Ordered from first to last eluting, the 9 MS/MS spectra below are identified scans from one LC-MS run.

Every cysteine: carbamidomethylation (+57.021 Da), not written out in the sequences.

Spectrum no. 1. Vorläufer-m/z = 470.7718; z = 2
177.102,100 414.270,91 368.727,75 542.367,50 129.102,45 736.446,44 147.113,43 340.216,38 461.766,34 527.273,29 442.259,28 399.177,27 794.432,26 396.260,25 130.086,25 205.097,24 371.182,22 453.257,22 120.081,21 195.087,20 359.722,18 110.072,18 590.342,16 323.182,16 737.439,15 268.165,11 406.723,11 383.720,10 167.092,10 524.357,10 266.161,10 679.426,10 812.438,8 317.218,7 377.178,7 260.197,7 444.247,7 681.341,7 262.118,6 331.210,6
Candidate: GFGHKPGLK (prob. 0.99)
Mods: none; Formula: C44H69N13O10; Mass error: +0.0 ppm; Intensity explained: 87%; Bonds covered: 8 of 8; Neutral mass: 939.529 Da
Ion assignments:
177.102,100 [a2+] 414.270,91 [y4+] 368.727,75 [y7++] 542.367,50 [y5+] 129.102,45 [y1-H2O+] 736.446,44 [y7+] 147.113,43 [y1+] 340.216,38 [y6++] 461.766,34 [precursor-H2O++] 527.273,29 [b5+] 442.259,28 [y8++] 399.177,27 [b4+] 794.432,26 [b8+] 396.260,25 [y4-H2O+] 130.086,25 [y1-NH3+] 205.097,24 [b2+] 371.182,22 [a4+] 453.257,22 [none] 120.081,21 [imm. F] 195.087,20 [int(GH)] 359.722,18 [none] 110.072,18 [imm. H] 590.342,16 [none] 323.182,16 [int(GHK)] 737.439,15 [none] 268.165,11 [int(PGL)] 406.723,11 [none] 383.720,10 [none] 167.092,10 [int(GH-CO)] 524.357,10 [none] 266.161,10 [int(HK)] 679.426,10 [y6+] 812.438,8 [none] 317.218,7 [y3+] 377.178,7 [none] 260.197,7 [y2+] 444.247,7 [none] 681.341,7 [b7+] 262.118,6 [b3+] 331.210,6 [none]

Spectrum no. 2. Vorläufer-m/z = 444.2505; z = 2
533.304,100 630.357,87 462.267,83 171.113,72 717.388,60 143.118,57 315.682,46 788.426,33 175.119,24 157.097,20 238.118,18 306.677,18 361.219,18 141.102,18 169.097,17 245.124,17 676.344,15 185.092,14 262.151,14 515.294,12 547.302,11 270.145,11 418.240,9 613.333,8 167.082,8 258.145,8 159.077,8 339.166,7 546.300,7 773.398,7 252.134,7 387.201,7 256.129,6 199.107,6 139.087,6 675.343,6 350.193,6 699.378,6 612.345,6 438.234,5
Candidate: VASPATVSR (prob. 0.99)
Mods: none; Formula: C37H66N12O13; Mass error: -0.9 ppm; Intensity explained: 90%; Bonds covered: 8 of 8; Neutral mass: 886.486 Da
Ion assignments:
533.304,100 [y5+] 630.357,87 [y6+] 462.267,83 [y4+] 171.113,72 [b2+] 717.388,60 [y7+] 143.118,57 [a2+] 315.682,46 [y6++] 788.426,33 [y8+] 175.119,24 [y1+] 157.097,20 [int(SP-CO)] 238.118,18 [int(ASP-H2O)] 306.677,18 [y6-H2O++] 361.219,18 [y3+] 141.102,18 [int(PA-CO)] 169.097,17 [int(PA)] 245.124,17 [y2-NH3+] 676.344,15 [none] 185.092,14 [int(SP)] 262.151,14 [y2+] 515.294,12 [y5-H2O+] 547.302,11 [none] 270.145,11 [int(PAT)] 418.240,9 [none] 613.333,8 [y6-NH3+] 167.082,8 [int(SP-H2O)] 258.145,8 [b3+] 159.077,8 [int(AS)] 339.166,7 [none] 546.300,7 [none] 773.398,7 [none] 252.134,7 [int(PAT-H2O)] 387.201,7 [none] 256.129,6 [int(ASP)] 199.107,6 [none] 139.087,6 [none] 675.343,6 [none] 350.193,6 [y7-H2O++] 699.378,6 [y7-H2O+] 612.345,6 [y6-H2O+] 438.234,5 [none]

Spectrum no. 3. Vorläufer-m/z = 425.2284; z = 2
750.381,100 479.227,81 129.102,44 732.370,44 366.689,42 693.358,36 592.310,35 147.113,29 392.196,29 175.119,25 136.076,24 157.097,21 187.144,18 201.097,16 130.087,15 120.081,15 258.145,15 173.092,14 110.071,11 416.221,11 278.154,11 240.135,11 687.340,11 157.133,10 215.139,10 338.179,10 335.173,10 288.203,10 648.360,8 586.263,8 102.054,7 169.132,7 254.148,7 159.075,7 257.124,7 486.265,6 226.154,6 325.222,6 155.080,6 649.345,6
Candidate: VGTLSGGMK (prob. 0.99)
Mods: none; Formula: C35H64N10O12S; Mass error: -0.4 ppm; Intensity explained: 73%; Bonds covered: 8 of 8; Neutral mass: 848.442 Da
Ion assignments:
750.381,100 [y8+] 479.227,81 [y5+] 129.102,44 [a2+] 732.370,44 [y8-H2O+] 366.689,42 [y8-H2O++] 693.358,36 [y7+] 592.310,35 [y6+] 147.113,29 [y1+] 392.196,29 [y4+] 175.119,25 [none] 136.076,24 [none] 157.097,21 [b2+] 187.144,18 [int(TL-CO)] 201.097,16 [none] 130.087,15 [y1-NH3+] 120.081,15 [none] 258.145,15 [b3+] 173.092,14 [none] 110.071,11 [none] 416.221,11 [precursor-H2O++] 278.154,11 [y2+] 240.135,11 [b3-H2O+] 687.340,11 [none] 157.133,10 [none] 215.139,10 [int(TL)] 338.179,10 [y7-H2O++] 335.173,10 [y3+] 288.203,10 [none] 648.360,8 [none] 586.263,8 [none] 102.054,7 [none] 169.132,7 [none] 254.148,7 [none] 159.075,7 [int(GT)] 257.124,7 [none] 486.265,6 [none] 226.154,6 [none] 325.222,6 [none] 155.080,6 [none] 649.345,6 [none]

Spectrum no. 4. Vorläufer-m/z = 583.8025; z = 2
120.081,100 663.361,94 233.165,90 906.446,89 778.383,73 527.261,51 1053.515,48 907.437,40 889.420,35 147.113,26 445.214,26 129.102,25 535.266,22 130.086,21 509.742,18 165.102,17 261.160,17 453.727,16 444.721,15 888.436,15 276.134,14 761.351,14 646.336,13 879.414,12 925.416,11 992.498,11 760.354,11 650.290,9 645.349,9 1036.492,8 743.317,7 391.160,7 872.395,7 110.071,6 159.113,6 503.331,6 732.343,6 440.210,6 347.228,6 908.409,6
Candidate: IFQDCRSLK (prob. 0.99)
Mods: only the fixed ones; Formula: C50H83N15O15S; Mass error: -0.8 ppm; Intensity explained: 79%; Bonds covered: 7 of 8; Neutral mass: 1165.590 Da
Ion assignments:
120.081,100 [imm. F] 663.361,94 [y5+] 233.165,90 [a2+] 906.446,89 [y7+] 778.383,73 [y6+] 527.261,51 [y8++] 1053.515,48 [y8+] 907.437,40 [none] 889.420,35 [y7-NH3+] 147.113,26 [y1+] 445.214,26 [y7-NH3++] 129.102,25 [y1-H2O+] 535.266,22 [none] 130.086,21 [y1-NH3+] 509.742,18 [none] 165.102,17 [none] 261.160,17 [b2+] 453.727,16 [y7++] 444.721,15 [y7-H2O++] 888.436,15 [y7-H2O+] 276.134,14 [int(FQ)] 761.351,14 [none] 646.336,13 [y5-NH3+] 879.414,12 [none] 925.416,11 [none] 992.498,11 [none] 760.354,11 [none] 650.290,9 [none] 645.349,9 [y5-H2O+] 1036.492,8 [y8-NH3+] 743.317,7 [none] 391.160,7 [int(FQD)] 872.395,7 [none] 110.071,6 [none] 159.113,6 [none] 503.331,6 [y4+] 732.343,6 [none] 440.210,6 [none] 347.228,6 [y3+] 908.409,6 [none]

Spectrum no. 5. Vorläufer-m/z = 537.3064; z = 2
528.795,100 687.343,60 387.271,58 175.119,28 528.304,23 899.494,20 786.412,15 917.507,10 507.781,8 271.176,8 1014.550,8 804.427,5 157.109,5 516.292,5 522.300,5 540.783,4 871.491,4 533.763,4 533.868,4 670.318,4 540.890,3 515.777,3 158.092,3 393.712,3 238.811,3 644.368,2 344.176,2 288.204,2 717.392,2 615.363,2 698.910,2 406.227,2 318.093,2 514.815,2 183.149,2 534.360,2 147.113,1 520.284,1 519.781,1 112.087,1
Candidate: RLSSQDVLR (prob. 0.99)
Mods: none; Formula: C44H80N16O15; Mass error: -0.6 ppm; Intensity explained: 84%; Bonds covered: 6 of 8; Neutral mass: 1072.598 Da
Ion assignments:
528.795,100 [precursor-NH3++] 687.343,60 [b6+] 387.271,58 [y3+] 175.119,28 [y1+] 528.304,23 [precursor-H2O++] 899.494,20 [b8+] 786.412,15 [b7+] 917.507,10 [y8+] 507.781,8 [none] 271.176,8 [y2-NH3+] 1014.550,8 [none] 804.427,5 [y7+] 157.109,5 [y1-H2O+] 516.292,5 [none] 522.300,5 [none] 540.783,4 [none] 871.491,4 [none] 533.763,4 [none] 533.868,4 [none] 670.318,4 [b6-NH3+] 540.890,3 [none] 515.777,3 [none] 158.092,3 [y1-NH3+] 393.712,3 [b7++] 238.811,3 [none] 644.368,2 [none] 344.176,2 [b6++] 288.204,2 [y2+] 717.392,2 [y6+] 615.363,2 [none] 698.910,2 [none] 406.227,2 [none] 318.093,2 [none] 514.815,2 [none] 183.149,2 [none] 534.360,2 [none] 147.113,1 [none] 520.284,1 [none] 519.781,1 [none] 112.087,1 [imm. R-NH3]

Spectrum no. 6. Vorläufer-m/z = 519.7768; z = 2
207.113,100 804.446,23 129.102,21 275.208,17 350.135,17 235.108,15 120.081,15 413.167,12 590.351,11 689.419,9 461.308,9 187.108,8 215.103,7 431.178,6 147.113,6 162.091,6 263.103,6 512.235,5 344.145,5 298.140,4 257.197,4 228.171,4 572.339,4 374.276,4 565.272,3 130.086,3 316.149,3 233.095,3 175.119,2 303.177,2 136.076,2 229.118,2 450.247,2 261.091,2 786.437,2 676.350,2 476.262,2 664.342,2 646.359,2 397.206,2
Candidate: SFDVESVKK (prob. 0.99)
Mods: none; Formula: C46H75N11O16; Mass error: -0.3 ppm; Intensity explained: 87%; Bonds covered: 8 of 8; Neutral mass: 1037.539 Da
Ion assignments:
207.113,100 [a2+] 804.446,23 [y7+] 129.102,21 [y1-H2O+] 275.208,17 [y2+] 350.135,17 [b3+] 235.108,15 [b2+] 120.081,15 [imm. F] 413.167,12 [none] 590.351,11 [y5+] 689.419,9 [y6+] 461.308,9 [y4+] 187.108,8 [int(SV)] 215.103,7 [int(DV)] 431.178,6 [int(DVES)] 147.113,6 [y1+] 162.091,6 [none] 263.103,6 [int(FD)] 512.235,5 [none] 344.145,5 [int(DVE)] 298.140,4 [int(VES-H2O)] 257.197,4 [y2-H2O+] 228.171,4 [int(VK)] 572.339,4 [y5-H2O+] 374.276,4 [y3+] 565.272,3 [none] 130.086,3 [y1-NH3+] 316.149,3 [int(VES)] 233.095,3 [none] 175.119,2 [none] 303.177,2 [none] 136.076,2 [none] 229.118,2 [int(VE)] 450.247,2 [none] 261.091,2 [none] 786.437,2 [y7-H2O+] 676.350,2 [none] 476.262,2 [y8++] 664.342,2 [none] 646.359,2 [none] 397.206,2 [none]

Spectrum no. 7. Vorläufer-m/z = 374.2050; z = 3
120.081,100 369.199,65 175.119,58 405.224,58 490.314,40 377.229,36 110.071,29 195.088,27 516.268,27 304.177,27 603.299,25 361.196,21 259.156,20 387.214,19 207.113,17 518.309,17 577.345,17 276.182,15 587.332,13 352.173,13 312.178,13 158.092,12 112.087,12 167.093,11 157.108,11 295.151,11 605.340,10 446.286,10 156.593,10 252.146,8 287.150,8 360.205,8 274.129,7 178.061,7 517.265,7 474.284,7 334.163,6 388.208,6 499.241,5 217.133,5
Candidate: RFTLSFGHR (prob. 0.99)
Mods: none; Formula: C51H77N17O12; Mass error: -0.5 ppm; Intensity explained: 84%; Bonds covered: 7 of 8; Neutral mass: 1119.593 Da
Ion assignments:
120.081,100 [imm. F] 369.199,65 [y3+] 175.119,58 [y1+] 405.224,58 [b3+] 490.314,40 [a4+] 377.229,36 [a3+] 110.071,29 [imm. H] 195.088,27 [int(GH)] 516.268,27 [y4+] 304.177,27 [b2+] 603.299,25 [y5+] 361.196,21 [none] 259.156,20 [none] 387.214,19 [b3-H2O+] 207.113,17 [none] 518.309,17 [b4+] 577.345,17 [a5+] 276.182,15 [a2+] 587.332,13 [b5-H2O+] 352.173,13 [y3-NH3+] 312.178,13 [y2+] 158.092,12 [y1-NH3+] 112.087,12 [imm. R-NH3] 167.093,11 [int(GH-CO)] 157.108,11 [y1-H2O+] 295.151,11 [y2-NH3+] 605.340,10 [b5+] 446.286,10 [none] 156.593,10 [y2++] 252.146,8 [none] 287.150,8 [b2-NH3+] 360.205,8 [none] 274.129,7 [none] 178.061,7 [none] 517.265,7 [none] 474.284,7 [none] 334.163,6 [none] 388.208,6 [none] 499.241,5 [y4-NH3+] 217.133,5 [none]

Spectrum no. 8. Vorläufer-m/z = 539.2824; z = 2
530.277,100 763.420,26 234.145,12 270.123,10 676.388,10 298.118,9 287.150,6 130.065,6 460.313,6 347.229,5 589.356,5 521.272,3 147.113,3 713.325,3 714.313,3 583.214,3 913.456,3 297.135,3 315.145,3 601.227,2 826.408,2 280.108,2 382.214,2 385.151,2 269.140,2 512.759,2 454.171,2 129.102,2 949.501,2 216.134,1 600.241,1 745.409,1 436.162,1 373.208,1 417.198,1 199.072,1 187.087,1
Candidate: QWSSELLSK (prob. 0.99)
Mods: none; Formula: C48H76N12O16; Mass error: +0.0 ppm; Intensity explained: 86%; Bonds covered: 8 of 8; Neutral mass: 1076.550 Da
Ion assignments:
530.277,100 [precursor-H2O++] 763.420,26 [y7+] 234.145,12 [y2+] 270.123,10 [none] 676.388,10 [y6+] 298.118,9 [b2-NH3+] 287.150,6 [a2+] 130.065,6 [none] 460.313,6 [y4+] 347.229,5 [y3+] 589.356,5 [y5+] 521.272,3 [none] 147.113,3 [y1+] 713.325,3 [b6-H2O+] 714.313,3 [b6-NH3+] 583.214,3 [none] 913.456,3 [none] 297.135,3 [b2-H2O+] 315.145,3 [b2+] 601.227,2 [b5-NH3+] 826.408,2 [b7-H2O+] 280.108,2 [none] 382.214,2 [y7++] 385.151,2 [b3-NH3+] 269.140,2 [none] 512.759,2 [none] 454.171,2 [none] 129.102,2 [y1-H2O+] 949.501,2 [y8+] 216.134,1 [y2-H2O+] 600.241,1 [b5-H2O+] 745.409,1 [y7-H2O+] 436.162,1 [none] 373.208,1 [y7-H2O++] 417.198,1 [int(SSEL)] 199.072,1 [none] 187.087,1 [none]

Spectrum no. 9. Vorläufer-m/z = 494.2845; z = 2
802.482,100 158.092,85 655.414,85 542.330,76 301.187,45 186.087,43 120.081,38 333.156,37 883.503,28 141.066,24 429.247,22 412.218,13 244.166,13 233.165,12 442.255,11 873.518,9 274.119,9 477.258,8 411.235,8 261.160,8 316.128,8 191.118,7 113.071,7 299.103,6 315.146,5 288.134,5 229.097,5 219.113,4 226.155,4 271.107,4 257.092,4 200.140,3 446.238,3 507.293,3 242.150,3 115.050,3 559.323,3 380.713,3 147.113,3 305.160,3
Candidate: NAFILQGPK (prob. 0.99)
Mods: none; Formula: C46H74N12O12; Mass error: -0.5 ppm; Intensity explained: 84%; Bonds covered: 8 of 8; Neutral mass: 986.554 Da
Ion assignments:
802.482,100 [y7+] 158.092,85 [a2+] 655.414,85 [y6+] 542.330,76 [y5+] 301.187,45 [y3+] 186.087,43 [b2+] 120.081,38 [imm. F] 333.156,37 [b3+] 883.503,28 [none] 141.066,24 [none] 429.247,22 [y4+] 412.218,13 [y4-NH3+] 244.166,13 [y2+] 233.165,12 [int(FI-CO)] 442.255,11 [none] 873.518,9 [y8+] 274.119,9 [none] 477.258,8 [none] 411.235,8 [y4-H2O+] 261.160,8 [int(FI)] 316.128,8 [b3-NH3+] 191.118,7 [int(AF-CO)] 113.071,7 [none] 299.103,6 [none] 315.146,5 [b3-H2O+] 288.134,5 [none] 229.097,5 [none] 219.113,4 [int(AF)] 226.155,4 [y2-H2O+] 271.107,4 [none] 257.092,4 [none] 200.140,3 [none] 446.238,3 [b4+] 507.293,3 [none] 242.150,3 [int(LQ)] 115.050,3 [none] 559.323,3 [b5+] 380.713,3 [none] 147.113,3 [y1+] 305.160,3 [a3+]

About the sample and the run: The experiment used HCD for fragmentation. The peptides are synthetic standards.